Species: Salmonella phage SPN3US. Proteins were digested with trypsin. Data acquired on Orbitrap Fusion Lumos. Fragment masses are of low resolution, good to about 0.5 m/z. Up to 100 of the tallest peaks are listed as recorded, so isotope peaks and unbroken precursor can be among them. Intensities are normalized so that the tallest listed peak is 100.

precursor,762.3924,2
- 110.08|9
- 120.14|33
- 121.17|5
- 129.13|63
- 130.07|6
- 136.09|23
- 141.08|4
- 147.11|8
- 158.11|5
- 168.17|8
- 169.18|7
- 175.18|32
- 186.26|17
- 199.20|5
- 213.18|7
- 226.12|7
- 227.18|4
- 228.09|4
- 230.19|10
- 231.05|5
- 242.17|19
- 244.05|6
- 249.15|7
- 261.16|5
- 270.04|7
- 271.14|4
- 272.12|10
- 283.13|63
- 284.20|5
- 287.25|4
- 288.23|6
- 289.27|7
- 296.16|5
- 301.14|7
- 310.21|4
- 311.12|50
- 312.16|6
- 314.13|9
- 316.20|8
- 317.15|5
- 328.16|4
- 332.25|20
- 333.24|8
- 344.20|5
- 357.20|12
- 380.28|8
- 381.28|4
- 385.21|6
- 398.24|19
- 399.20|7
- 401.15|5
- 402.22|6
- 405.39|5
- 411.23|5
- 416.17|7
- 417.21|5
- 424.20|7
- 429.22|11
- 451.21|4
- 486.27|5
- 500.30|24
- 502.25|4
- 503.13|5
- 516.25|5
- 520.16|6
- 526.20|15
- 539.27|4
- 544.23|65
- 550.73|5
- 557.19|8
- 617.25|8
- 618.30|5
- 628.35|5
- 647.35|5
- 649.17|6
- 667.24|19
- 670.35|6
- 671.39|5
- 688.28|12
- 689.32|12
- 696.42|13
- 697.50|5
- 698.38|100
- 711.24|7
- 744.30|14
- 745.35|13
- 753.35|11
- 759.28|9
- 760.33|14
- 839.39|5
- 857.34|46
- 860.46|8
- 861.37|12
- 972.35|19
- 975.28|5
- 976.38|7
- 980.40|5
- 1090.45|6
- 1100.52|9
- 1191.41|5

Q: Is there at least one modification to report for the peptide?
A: No, nothing to report.

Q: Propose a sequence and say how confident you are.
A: FYLKDPTDPDGKK
P(correct): 0.99

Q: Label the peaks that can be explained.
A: 129.13 y1-H2O or y2-H2O 2+, 136.09 immonium Y, 147.11 y1, 283.13 a2, 311.12 b2, 314.13 y3-H2O, 332.25 y3, 424.20 b3, 429.22 y4-H2O or y8 2+, 526.20 y5-H2O, 544.23 y5, 550.73 y10 2+, 649.17 b5-H2O, 667.24 b5, 753.35 p-H2O 2+, 760.33 y7, 839.39 y8-H2O, 857.34 y8, 972.35 y9, 980.40 b8, 1100.52 y10